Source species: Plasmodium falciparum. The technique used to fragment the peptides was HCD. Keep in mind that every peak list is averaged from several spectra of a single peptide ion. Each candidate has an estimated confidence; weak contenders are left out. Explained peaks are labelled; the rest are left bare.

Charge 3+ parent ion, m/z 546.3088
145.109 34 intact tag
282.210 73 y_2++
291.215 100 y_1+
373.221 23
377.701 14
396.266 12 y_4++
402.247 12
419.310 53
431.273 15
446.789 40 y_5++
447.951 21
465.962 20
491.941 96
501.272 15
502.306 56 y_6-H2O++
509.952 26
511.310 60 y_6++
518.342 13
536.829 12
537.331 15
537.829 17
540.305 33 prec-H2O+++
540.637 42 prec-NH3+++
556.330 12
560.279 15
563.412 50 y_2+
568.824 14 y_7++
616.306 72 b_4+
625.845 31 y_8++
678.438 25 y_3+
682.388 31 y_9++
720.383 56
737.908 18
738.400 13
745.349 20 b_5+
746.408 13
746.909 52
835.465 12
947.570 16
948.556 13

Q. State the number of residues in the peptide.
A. 10 residues long.

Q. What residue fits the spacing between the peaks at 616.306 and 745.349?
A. Difference 129.043, in line with glutamate (E) (residue mass 129.043).

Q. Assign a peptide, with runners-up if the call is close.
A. [iTRAQ4plex]-ELNDETLDK[iTRAQ4plex]K[iTRAQ4plex]
Confidence in the match: 0.99

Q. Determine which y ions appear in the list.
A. y1, y2, y3, y4, y5, y6, y7, y8 and y9.

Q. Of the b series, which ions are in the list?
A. b4 and b5.

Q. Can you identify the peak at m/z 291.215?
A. Ion: y_1+. m/z: 291.215. Corresponds to the last residue (K), charge 1+.